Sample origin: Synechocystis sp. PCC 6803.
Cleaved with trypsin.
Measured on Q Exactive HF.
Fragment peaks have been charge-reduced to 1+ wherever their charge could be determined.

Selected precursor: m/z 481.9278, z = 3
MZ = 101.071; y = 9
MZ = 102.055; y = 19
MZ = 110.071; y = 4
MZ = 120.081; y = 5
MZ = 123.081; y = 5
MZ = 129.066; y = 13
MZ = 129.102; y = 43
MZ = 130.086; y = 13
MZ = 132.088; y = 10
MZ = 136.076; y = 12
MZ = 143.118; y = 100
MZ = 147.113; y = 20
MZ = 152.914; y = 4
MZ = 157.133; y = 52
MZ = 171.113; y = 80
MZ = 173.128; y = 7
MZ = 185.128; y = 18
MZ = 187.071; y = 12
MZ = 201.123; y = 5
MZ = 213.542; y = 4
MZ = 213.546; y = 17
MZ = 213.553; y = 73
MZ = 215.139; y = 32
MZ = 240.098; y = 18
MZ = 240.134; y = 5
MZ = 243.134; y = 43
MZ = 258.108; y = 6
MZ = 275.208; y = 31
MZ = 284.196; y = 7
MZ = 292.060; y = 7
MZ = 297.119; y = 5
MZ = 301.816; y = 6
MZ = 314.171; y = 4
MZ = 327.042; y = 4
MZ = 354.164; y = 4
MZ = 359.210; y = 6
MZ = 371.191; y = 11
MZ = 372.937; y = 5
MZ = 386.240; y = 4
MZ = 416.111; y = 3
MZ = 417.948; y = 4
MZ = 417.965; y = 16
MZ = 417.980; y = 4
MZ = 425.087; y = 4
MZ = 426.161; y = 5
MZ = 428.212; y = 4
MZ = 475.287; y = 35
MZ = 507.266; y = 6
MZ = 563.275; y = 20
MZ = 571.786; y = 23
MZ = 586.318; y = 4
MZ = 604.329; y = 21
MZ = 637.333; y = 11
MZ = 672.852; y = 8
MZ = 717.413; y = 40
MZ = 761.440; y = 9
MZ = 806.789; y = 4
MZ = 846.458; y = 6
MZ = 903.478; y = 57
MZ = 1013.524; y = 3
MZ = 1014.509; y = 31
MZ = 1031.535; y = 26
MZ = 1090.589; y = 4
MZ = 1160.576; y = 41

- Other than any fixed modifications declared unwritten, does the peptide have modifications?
  Negative.

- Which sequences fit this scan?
  1) VAIEQGELEAEKK (99%)

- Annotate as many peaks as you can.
  a2 143.118
b2 171.113
y8 903.478
int. AI-CO 157.133
y1-H2O 129.102
int. IE 243.134
y10 1160.576
y6 717.413
y4 475.287
int. IE-CO 215.139
y9-NH3 1014.509
y2 275.208
y9 1031.535
y10-H2O^2+ 571.786
y5 604.329
y1 147.113
immonium E 102.055
int. AI 185.128
int. EQ-H2O 240.098
y1-NH3 130.086
int. GE 187.071
int. IEQ 371.191
y11^2+ 637.333
immonium Q 101.071
y12^2+ 672.852
b3 284.196
y9-H2O^2+ 507.266
y7 846.458
y6^2+ 359.210
int. EQ 258.108
int. AIE 314.171
y3-H2O 386.240
int. IEQG 428.212
y5-H2O 586.318
y9-H2O 1013.524

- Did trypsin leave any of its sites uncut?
  No cut occurred after K12, so the count is 1.

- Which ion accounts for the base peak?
  The annotation at m/z 143.118 is a2, which stands for the first 2 residues (VA), charge 1+, minus CO.

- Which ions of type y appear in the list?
  y1, y2, y4, y5, y6, y7, y8, y9, y10, y11 and y12.